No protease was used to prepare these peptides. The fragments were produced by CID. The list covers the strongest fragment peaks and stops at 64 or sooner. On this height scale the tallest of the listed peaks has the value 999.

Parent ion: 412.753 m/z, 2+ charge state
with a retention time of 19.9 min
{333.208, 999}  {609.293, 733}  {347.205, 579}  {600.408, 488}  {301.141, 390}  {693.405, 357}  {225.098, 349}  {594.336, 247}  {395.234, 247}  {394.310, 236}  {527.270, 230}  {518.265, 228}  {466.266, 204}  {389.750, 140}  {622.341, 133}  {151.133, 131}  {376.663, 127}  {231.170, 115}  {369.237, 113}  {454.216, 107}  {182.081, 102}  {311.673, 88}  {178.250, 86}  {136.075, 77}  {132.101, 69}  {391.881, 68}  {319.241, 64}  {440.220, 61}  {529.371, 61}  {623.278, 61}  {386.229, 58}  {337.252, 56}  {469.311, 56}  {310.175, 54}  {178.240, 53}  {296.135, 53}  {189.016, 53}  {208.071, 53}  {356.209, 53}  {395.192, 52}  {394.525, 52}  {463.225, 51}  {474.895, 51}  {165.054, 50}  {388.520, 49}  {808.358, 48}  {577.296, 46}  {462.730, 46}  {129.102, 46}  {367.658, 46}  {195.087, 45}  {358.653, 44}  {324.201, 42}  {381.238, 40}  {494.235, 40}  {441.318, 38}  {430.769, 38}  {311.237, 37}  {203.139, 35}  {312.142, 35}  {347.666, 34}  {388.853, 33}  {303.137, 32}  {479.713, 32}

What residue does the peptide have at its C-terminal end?
Leucine or isoleucine, i.e. L/I.

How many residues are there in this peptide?
8 amino acid residues.

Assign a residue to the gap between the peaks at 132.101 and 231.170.
Delta = 99.069; match: valine (V) (residue mass 99.068).

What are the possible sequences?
{"SHAKGIVL": "99%"}

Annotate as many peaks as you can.
132.101 = y1 +L, 231.170 = y2 +V, 529.371 = y5 +KGI, 600.408 = y6 +A, 369.237 = y7²⁺ +H, 225.098 = b2 +SH, 296.135 = b3 +A, 594.336 = b6 +KGI, 693.405 = b7 +V, 347.205 = b7²⁺

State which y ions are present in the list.
y1, y2, y5, y6 and y7.

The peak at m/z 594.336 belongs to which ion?
The peak at m/z 594.336 is the ion b6, which here means the first 6 residues (SHAKGI), charge 1+.

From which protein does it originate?
Small ribosomal subunit protein uS12 (RPS23, P62266), residues 45 to 52.

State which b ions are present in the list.
b2, b3, b6 and b7.